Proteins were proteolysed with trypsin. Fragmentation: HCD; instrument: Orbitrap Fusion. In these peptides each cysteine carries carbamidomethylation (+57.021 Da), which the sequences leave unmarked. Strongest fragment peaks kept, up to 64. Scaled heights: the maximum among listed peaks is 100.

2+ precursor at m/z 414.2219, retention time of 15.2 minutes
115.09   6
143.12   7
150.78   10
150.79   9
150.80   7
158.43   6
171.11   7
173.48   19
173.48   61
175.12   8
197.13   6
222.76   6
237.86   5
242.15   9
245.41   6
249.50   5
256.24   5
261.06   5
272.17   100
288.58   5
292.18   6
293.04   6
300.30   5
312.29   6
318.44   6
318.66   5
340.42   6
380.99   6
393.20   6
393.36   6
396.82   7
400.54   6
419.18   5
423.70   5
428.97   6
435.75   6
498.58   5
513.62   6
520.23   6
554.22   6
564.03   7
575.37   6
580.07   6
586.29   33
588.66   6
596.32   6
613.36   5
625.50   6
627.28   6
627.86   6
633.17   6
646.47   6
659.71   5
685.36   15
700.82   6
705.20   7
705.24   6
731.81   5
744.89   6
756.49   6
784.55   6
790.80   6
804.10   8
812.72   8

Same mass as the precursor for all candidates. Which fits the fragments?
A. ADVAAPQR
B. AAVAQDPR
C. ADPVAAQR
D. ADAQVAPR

Option B. Ion types: b and y; matched: 1 for A, 5 for B, 1 for C and 2 for D.

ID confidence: probable
Matched peaks: y2 (272.17), y5 (586.29), y6 (685.36), b3 (242.15), y1 (175.12), a2 (115.09)